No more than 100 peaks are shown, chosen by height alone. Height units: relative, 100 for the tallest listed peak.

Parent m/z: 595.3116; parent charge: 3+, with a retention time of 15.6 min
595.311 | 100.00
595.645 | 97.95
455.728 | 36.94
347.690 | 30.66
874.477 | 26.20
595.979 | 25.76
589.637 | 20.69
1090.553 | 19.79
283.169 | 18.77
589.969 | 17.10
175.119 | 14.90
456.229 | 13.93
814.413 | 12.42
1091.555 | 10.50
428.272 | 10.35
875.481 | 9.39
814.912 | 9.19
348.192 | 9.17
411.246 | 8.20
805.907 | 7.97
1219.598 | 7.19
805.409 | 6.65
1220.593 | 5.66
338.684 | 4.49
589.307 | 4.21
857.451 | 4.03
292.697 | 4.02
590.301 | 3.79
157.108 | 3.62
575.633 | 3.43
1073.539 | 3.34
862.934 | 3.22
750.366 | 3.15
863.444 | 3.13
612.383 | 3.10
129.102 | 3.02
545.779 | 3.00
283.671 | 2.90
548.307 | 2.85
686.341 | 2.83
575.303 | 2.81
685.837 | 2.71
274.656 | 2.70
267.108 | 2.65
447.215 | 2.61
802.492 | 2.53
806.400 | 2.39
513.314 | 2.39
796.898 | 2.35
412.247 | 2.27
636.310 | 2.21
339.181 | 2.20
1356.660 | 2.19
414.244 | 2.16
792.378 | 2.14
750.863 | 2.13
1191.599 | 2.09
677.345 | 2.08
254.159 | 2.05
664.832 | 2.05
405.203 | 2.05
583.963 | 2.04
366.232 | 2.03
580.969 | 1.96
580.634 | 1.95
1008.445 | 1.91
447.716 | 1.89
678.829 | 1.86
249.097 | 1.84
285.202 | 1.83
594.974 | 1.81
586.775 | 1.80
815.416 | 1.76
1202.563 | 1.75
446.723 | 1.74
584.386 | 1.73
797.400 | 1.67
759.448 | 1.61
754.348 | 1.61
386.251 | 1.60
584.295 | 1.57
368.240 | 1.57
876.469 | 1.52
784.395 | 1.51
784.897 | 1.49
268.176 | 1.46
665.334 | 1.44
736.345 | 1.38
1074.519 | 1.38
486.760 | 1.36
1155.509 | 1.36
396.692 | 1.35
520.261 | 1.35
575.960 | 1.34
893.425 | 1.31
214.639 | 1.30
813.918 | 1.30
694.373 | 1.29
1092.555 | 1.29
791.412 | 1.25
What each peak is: {"595.311": "parent+++", "595.645": "parent+++ isotope", "455.728": "y7++", "347.690": "y5++", "874.477": "b7", "595.979": "parent+++ 2nd isotope", "589.637": "parent-NH3+++", "1090.553": "b9", "283.169": "y4++", "589.969": "parent-NH3+++ isotope", "175.119": "y1", "456.229": "y7++ isotope", "814.413": "y13++", "1091.555": "b9 isotope", "428.272": "y3", "875.481": "b7 isotope", "814.912": "y13++ isotope", "348.192": "y5++ isotope", "411.246": "y3-NH3", "805.907": "y13-NH3++", "1219.598": "b10", "805.409": "b13++", "1220.593": "b10 isotope", "338.684": "y5-H2O++", "589.307": "parent-H2O+++", "857.451": "b7-NH3", "590.301": "parent-NH3+++ 2nd isotope", "157.108": "y1-H2O", "750.366": "y12++", "612.383": "b5", "545.779": "b9++", "283.671": "y4++ isotope", "548.307": "y4-NH3", "686.341": "y11++ isotope", "685.837": "y11++", "274.656": "y4-NH3++", "267.108": "EH internal", "447.215": "y7-NH3++", "513.314": "b4", "796.898": "b13-NH3++", "412.247": "y3-NH3 isotope", "636.310": "y10++", "339.181": "y5-NH3++", "1356.660": "b11", "414.244": "b3", "792.378": "y6-NH3", "750.863": "y12++ isotope", "1191.599": "a10", "677.345": "y5-NH3", "254.159": "PR internal", "405.203": "y6++", "1008.445": "y8-NH3", "447.716": "y7-NH3++ isotope", "678.829": "b11++", "249.097": "EH-H2O internal", "285.202": "b2", "586.775": "y9++", "815.416": "y13++ 2nd isotope", "1202.563": "b10-NH3", "446.723": "y7-H2O++", "584.386": "a5", "797.400": "b13-NH3++ isotope", "759.448": "b6", "386.251": "a3", "268.176": "b2-NH3", "1155.509": "y9-NH3", "396.692": "y6-NH3++", "520.261": "EHPR internal", "893.425": "y7-NH3", "214.639": "y3++", "694.373": "y5", "1092.555": "b9 2nd isotope"}
Peptide: RKEVVFDTDEHPRR
Chance of being right: 99%
Theoretical neutral mass: 1782.9125 Da | Precursor error: +0.2 ppm | Backbone bonds with an ion: 12 of 13 | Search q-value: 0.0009 | Taxon: Pseudoramibacter alactolyticus | Measured neutral mass: 1782.913 Da | Order taken from the database: P12-R13

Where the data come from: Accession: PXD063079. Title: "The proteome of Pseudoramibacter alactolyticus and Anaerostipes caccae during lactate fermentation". The study covers Anaerostipes caccae and Pseudoramibacter alactolyticus. The sample: material: cells; time: mid-exponential phase. Enzymatic digestion was performed using trypsin. Instrument used: Q Exactive. Fragmentation used: HCD.